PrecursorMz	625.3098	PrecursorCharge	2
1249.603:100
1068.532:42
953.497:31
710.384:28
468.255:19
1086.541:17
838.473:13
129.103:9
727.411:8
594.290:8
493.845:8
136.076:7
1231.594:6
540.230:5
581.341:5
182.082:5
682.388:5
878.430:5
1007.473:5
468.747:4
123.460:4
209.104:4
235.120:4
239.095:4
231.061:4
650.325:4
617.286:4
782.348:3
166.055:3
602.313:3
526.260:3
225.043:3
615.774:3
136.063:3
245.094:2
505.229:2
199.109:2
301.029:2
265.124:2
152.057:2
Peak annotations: 182.082 is y1, 540.230 is y4, 782.348 is y6, 468.255 is b4, 581.341 is b5, 710.384 is b6, 838.473 is b7, 953.497 is b8, 1068.532 is b9, 468.747 is b8-NH3++, 526.260 is b9-NH3++, 682.388 is a6, 1249.603 is p, 231.061 is int DD, 136.076 is Imm-Y
Top hit: RPVDLEKDDY - 99%
Modified residues: none
Elemental formula: C54H84N14O20
Calculated mass: 1248.5986 Da
Precursor mass error: +5.1 ppm
Bond coverage: 6 of 9
Measured neutral mass: 1248.605 Da
Order taken from the database: R1-D4

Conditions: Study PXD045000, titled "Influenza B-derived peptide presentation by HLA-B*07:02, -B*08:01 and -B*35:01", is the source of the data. Organism of origin: Homo sapiens. Conditions of this sample: strain: C1R.B*35:01; material: B-lymphoblastoid cells; genotype: transfected with HLA-B*35:01; treatment: uninfected; extract: HLA class I peptides immunopurified with W6/32 antibody; fraction: pool 2. Keep in mind that nobody digested this sample with a protease before measuring it. Acquired on Q Exactive.